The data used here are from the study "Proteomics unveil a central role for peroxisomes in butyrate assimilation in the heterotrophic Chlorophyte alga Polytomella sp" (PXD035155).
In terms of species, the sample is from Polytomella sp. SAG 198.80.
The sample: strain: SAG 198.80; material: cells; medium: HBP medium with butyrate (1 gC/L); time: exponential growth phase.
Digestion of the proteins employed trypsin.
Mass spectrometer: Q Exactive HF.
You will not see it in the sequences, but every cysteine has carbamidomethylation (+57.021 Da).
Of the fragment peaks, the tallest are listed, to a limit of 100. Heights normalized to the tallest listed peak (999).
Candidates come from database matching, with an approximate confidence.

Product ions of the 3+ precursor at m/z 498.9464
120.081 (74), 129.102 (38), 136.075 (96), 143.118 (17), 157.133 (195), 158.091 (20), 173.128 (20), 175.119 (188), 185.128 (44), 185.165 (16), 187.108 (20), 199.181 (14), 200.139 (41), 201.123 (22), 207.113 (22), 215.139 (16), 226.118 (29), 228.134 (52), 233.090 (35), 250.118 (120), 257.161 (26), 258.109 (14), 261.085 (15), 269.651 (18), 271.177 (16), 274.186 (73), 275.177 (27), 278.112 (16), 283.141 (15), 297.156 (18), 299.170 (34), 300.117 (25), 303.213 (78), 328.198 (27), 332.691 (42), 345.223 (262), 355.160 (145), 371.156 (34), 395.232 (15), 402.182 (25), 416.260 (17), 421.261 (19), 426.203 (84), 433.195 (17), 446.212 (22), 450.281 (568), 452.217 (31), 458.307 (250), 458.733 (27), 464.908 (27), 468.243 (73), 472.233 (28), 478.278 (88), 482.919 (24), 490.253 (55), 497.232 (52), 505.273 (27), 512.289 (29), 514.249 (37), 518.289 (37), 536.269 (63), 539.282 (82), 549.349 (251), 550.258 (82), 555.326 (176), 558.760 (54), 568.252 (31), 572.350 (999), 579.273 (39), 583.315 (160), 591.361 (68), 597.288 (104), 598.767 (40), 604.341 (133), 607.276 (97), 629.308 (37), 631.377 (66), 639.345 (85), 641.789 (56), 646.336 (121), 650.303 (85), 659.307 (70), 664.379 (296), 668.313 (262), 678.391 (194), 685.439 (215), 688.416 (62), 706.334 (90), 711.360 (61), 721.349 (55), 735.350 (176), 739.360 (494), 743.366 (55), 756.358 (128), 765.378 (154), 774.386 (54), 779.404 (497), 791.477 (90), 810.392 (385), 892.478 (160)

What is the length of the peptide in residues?
Residue count: 14.

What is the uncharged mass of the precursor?
From (m/z − 1.00728) × 3 we get 1493.817 Da.

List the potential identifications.
APQELEAAINIAVR, probability 99%

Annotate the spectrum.
158.091 is y1-NH3+ | 175.119 is y1+ | 257.161 is y2-NH3+ | 274.186 is y2+ | 297.156 is b3+ | 299.170 is internal AIN | 328.198 is y3-NH3+ | 345.223 is y3+ | 355.160 is internal PQE | 426.203 is b4+ | 458.307 is y4+ | 468.243 is internal PQEL | 539.282 is b5+ | 555.326 is y5-NH3+ | 572.350 is y5+ | 597.288 is internal PQELE | 685.439 is y6+ | 711.360 is a7+ | 721.349 is b7-H2O+ | 739.360 is b7+ | 810.392 is b8+

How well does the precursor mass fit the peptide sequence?
Error in ppm: -1.9 (calculated m/z 498.9473).

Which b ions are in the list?
b3, b4, b5, b7 and b8.

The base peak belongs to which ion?
The peak at m/z 572.350 belongs to y5+, i.e. the last 5 residues (NIAVR), charge 1+.

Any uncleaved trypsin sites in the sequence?
Missed sites: 0.